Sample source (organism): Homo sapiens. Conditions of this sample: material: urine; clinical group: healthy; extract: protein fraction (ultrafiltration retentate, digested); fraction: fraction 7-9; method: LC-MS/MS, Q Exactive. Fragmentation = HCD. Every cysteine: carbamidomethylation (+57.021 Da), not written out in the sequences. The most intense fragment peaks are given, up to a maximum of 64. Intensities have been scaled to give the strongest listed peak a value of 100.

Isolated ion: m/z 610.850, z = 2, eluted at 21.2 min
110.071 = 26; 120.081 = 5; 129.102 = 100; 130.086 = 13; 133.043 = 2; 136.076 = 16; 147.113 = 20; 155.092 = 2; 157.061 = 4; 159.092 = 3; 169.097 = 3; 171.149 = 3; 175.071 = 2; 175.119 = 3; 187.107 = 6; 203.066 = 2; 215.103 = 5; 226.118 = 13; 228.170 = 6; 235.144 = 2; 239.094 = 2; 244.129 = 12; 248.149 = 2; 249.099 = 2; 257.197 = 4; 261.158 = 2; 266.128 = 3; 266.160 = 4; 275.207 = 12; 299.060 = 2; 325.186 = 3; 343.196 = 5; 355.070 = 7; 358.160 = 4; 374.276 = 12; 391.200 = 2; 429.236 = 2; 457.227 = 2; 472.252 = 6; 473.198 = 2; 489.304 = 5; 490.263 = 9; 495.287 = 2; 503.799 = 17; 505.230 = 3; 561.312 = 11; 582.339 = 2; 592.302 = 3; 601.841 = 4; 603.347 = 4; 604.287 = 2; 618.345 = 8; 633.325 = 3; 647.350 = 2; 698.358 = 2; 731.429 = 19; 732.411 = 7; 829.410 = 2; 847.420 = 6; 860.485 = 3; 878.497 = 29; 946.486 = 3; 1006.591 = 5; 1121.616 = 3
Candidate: VDKFLEDVKK (high, 99%)
Matched intensity: 73%
Bond coverage: 9 of 9
Source protein: Alpha-1-antitrypsin (SERPINA1, P01009)
Residues: 151-160
Observed mass: 1219.685 Da
Peak identities: 147.113 y1, 275.207 y2, 374.276 y3, 489.304 y4, 618.345 y5, 731.429 y6, 878.497 y7, 1006.591 y8, 503.799 y8++, 1121.616 y9, 561.312 y9++, 215.103 b2, 343.196 b3, 490.263 b4, 603.347 b5, 847.420 b7, 946.486 b8, 129.102 y1-H2O, 130.086 y1-NH3, 257.197 y2-H2O, 860.485 y7-H2O, 495.287 y8-NH3++, 325.186 b3-H2O, 472.252 b4-H2O, 829.410 b7-H2O, 187.107 a2, 601.841 precursor-H2O++, 228.170 int VK, 244.129 int DK, 261.158 int FL, 358.160 int LED, 391.200 int DKF, 457.227 int LEDV, 505.230 int FLED, 120.081 Imm-F